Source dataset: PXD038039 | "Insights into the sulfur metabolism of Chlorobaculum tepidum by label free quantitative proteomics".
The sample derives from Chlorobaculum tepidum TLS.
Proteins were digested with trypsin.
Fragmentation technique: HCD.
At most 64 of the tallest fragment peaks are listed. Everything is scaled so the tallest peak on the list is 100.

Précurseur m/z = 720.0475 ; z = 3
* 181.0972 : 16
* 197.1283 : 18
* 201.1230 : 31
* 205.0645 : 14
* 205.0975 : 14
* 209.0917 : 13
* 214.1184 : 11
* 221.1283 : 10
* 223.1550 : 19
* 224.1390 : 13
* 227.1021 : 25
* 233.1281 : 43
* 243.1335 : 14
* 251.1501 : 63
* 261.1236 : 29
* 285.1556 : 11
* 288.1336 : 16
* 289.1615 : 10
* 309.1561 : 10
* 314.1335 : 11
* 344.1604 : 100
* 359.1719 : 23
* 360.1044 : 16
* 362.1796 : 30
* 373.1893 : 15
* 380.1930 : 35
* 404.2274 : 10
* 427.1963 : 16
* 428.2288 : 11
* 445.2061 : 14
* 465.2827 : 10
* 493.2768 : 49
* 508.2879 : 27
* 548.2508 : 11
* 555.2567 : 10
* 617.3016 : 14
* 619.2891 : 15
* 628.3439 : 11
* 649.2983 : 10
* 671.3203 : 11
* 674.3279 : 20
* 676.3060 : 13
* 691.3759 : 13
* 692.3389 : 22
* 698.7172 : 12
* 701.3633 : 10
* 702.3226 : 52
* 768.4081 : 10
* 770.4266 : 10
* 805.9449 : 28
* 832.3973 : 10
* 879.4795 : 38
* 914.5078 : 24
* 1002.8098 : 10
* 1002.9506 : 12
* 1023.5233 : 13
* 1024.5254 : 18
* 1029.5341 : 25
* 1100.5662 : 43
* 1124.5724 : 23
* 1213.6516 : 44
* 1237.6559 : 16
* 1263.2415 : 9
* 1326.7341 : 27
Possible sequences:
1. M(ox)GPVFANVILADEINRSPAK, probable, 90%
Mods: oxidation on M1; Calculated monoisotopic mass: 2157.1252 Da; Precursor error: -2.1 ppm; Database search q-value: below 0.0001; Taxon: Chlorobaculum tepidum; Precursor neutral mass: 2157.121 Da; Order not shown by the fragments: M1-G2, P3-V4, N7-V8, E13-K20
Marked peaks: 1213.6516: y11, 1100.5662: y10, 879.4795: y16++, 201.1230: y2-NH3, 805.9449: y15++, 1326.7341: y12, 1029.5341: y9, 914.5078: y8, 619.2891: b6, 205.0645: b2, 698.7172: precursor-CH4SO+++, 628.3439: internal-PVFANV, 285.1556: internal-ANV, 548.2508: b5, 770.4266: y14++, 832.3973: b8